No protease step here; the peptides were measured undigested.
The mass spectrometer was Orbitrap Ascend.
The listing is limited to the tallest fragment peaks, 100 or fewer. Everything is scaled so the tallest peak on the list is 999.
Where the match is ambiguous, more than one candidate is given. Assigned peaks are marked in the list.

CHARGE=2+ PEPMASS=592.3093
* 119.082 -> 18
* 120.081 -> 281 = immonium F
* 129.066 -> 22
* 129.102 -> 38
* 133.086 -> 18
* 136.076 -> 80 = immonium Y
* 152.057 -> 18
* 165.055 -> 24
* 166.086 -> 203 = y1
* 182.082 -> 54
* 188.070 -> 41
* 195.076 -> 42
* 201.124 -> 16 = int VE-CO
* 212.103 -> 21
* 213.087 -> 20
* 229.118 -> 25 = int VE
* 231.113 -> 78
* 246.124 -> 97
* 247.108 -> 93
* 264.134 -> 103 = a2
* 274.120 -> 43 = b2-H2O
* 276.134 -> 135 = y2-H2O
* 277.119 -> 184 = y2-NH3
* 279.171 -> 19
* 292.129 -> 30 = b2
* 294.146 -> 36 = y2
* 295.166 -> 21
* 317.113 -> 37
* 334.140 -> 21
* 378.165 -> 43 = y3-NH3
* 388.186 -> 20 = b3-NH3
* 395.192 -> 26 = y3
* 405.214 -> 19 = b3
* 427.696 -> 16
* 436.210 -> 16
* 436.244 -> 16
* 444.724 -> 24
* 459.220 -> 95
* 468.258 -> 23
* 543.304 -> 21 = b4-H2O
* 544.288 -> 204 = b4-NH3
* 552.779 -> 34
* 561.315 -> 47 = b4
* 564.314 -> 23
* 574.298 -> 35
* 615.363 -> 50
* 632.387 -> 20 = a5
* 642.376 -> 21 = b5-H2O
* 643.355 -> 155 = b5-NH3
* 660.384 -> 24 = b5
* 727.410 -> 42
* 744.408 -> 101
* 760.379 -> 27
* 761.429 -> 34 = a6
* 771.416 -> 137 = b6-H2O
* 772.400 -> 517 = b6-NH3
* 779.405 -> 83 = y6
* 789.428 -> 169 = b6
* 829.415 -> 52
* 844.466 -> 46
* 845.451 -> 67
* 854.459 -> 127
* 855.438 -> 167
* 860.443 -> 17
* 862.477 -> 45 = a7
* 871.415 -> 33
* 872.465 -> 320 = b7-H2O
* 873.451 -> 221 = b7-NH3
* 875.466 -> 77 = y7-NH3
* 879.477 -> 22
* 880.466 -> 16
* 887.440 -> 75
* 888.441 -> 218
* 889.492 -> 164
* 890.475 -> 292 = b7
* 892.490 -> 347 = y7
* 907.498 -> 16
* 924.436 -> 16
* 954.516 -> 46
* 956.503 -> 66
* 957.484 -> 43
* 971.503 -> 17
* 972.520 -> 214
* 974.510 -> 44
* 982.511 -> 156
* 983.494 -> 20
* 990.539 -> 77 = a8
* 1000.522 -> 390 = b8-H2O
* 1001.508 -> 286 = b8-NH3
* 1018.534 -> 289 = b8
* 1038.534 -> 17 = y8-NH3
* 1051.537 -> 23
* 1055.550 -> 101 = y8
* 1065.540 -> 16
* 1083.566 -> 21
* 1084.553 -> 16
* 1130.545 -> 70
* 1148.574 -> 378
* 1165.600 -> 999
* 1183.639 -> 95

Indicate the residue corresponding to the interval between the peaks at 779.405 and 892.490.
The gap comes to 113.085. The residue that fits is leucine or isoleucine (L/I), residue mass 113.084.

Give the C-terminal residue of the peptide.
The residue is phenylalanine (F).

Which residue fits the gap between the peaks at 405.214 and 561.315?
Observed 156.101, residue mass 156.101, matched to arginine (R).

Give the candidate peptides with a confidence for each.
QYLRVETQF
Confidence: high

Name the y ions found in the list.
y1, y2, y3, y6, y7 and y8.